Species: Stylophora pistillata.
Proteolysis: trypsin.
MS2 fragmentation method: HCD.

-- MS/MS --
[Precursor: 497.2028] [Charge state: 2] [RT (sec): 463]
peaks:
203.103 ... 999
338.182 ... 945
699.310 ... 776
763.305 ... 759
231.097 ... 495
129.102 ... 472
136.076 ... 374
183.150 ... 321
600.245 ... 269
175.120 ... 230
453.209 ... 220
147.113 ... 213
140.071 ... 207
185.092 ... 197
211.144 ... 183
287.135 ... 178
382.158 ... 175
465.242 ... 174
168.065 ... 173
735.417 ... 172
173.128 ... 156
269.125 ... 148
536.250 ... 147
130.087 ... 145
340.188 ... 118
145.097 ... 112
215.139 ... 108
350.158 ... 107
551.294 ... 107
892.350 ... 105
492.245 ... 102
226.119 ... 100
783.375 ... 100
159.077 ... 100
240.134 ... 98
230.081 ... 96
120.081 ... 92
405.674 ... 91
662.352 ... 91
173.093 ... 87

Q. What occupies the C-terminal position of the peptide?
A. R, that is, arginine.

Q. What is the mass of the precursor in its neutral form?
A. From (m/z − 1.00728) × 2 we get 992.391 Da.

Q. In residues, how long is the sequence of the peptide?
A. Length: 7 residues.

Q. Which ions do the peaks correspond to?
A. y1 at 175.120 | y2 at 338.182 | y3 at 453.209 | y4 at 600.245 | y5 at 763.305 | y5^2+ at 382.158 | y6 at 892.350 | b2 at 231.097 | y4-64 at 536.250 | y5-64 at 699.310 | y5-64^2+ at 350.158 | a2 at 203.103 | imm(Y) at 136.076

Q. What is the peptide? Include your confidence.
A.
  TEYM[+15.9949]DYR - near certain

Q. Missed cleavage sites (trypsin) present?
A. Zero missed sites.

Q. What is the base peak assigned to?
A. It is a2 at m/z 203.103: the first 2 residues (TE), charge 1+, minus CO.